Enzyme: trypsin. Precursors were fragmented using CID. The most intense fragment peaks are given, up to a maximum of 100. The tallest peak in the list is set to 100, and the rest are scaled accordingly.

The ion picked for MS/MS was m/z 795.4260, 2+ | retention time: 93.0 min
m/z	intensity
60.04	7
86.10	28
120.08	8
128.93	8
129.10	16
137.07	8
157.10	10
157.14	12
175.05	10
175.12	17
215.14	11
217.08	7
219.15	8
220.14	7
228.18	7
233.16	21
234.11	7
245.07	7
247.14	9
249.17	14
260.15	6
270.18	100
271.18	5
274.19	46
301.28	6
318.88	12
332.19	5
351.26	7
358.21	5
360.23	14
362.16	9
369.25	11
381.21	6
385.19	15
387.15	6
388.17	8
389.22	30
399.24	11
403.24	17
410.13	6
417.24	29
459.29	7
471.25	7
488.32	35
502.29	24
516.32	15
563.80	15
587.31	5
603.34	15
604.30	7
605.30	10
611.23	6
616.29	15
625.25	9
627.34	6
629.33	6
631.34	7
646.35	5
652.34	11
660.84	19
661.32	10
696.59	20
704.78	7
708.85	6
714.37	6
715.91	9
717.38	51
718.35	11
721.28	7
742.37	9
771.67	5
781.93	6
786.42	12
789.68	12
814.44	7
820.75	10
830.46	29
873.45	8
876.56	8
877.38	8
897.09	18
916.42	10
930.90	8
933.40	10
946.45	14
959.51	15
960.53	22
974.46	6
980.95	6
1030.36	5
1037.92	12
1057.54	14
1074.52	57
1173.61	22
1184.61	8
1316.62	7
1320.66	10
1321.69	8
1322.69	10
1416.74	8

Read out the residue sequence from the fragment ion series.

The precursor has m/z 795.4260 and charge 2+, which gives a neutral mass of 1588.837 Da.

y ladder, starting at 19.018 for water plus a proton, read from the C-terminus:
y1 175.12: +156.10 = R
y2 274.19: +99.07 = V
y4 502.29: +228.10 = a gap (could be D + L/I, or E + V, or M + P, or N + N, in either order)
y5 603.34: +101.05 = T
y6 717.38: +114.04 = N
y7 830.46: +113.08 = L/I
y8 959.51: +129.05 = E
y9 1074.52: +115.01 = D
y11 1320.66: +246.14 = a gap (could be F + V, in either order)
Taking the last y ion from MH+ leaves 269.18 = a gap (could be L/I + R, in either order)

We read the b series from the N-terminus, starting from a proton (1.007):
b(n) 157.10: +156.09 = a gap (could be R, or G + V, in either order)
b(n) 270.18: +113.08 = L/I
b(n) 417.24: +147.06 = F
b(n) 516.32: +99.08 = V
b(n) 631.34: +115.02 = D

Combined: <gap 156.09>LFVDELNT<gap 228.10>VR. These steps give only the mass of each gap. Each L may be isoleucine.

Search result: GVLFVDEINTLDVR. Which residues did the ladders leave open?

GV weighs 156.090, for the gap of 156.09.
LD weighs 228.111, for the gap of 228.10.
Whole peptide: calculated 1588.846 Da, measured 1588.837.

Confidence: 99%
Peak labels: 86.10 = imm(L/I); 120.08 = imm(F); 129.10 = a2; 157.10 = b2; 175.12 = y1; 215.14 = internal-TL; 219.15 = internal-FV-CO; 247.14 = internal-FV; 270.18 = b3; 274.19 = y2; 360.23 = internal-VLF; 399.24 = b4-H2O; 417.24 = b4; 459.29 = internal-VLFV; 471.25 = y8-H2O^2+; 488.32 = a5; 502.29 = y4; 516.32 = b5; 587.31 = y10^2+; 603.34 = y5; 631.34 = b6; 652.34 = y11-NH3^2+; 660.84 = y11^2+; 717.38 = y6; 742.37 = b7-H2O; 786.42 = parent-H2O^2+; 830.46 = y7; 959.51 = y8; 1074.52 = y9; 1173.61 = y10; 1184.61 = b11-NH3; 1320.66 = y11; 1416.74 = y12-NH3